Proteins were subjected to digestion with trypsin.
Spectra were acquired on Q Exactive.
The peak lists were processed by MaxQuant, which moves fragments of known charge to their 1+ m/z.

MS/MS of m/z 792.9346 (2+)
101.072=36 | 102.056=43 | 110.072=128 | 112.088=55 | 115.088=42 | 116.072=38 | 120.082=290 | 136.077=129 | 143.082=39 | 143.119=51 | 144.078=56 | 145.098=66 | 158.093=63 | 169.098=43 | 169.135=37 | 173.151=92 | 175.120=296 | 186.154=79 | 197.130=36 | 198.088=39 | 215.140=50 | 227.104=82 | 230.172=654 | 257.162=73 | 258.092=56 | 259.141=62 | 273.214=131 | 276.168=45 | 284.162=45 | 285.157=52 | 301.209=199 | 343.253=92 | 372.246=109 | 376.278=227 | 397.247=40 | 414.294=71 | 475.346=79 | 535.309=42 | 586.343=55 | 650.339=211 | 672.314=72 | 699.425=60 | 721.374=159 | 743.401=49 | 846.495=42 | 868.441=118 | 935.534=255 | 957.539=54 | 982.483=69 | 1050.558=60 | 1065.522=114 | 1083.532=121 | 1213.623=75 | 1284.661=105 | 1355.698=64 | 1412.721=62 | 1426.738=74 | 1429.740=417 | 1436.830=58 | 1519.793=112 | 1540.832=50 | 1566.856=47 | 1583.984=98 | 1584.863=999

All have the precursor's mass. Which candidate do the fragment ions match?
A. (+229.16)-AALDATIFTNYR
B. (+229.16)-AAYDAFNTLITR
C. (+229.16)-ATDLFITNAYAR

B
Matches (b and y ions) = 5 for A, 14 for B and 3 for C.

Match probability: 0.99
Ions assigned: 112.09: Imm-R-NH3 | 120.08: Imm-F | 136.08: Imm-Y | 158.09: y1-NH3 | 175.12: y1 | 230.17: intact tag | 259.14: y2-NH3 | 273.21: a1 | 276.17: y2 | 301.21: b1 | 372.25: b2 | 535.31: b3 | 650.34: b4 | 699.43: y6-H2O | 721.37: b5 | 846.50: y7-H2O | 868.44: b6 | 935.53: y8 | 982.48: b7 | 1050.56: y9 | 1065.52: b8-H2O | 1083.53: b8 | 1213.62: y10 | 1284.66: y11 | 1584.86: precursor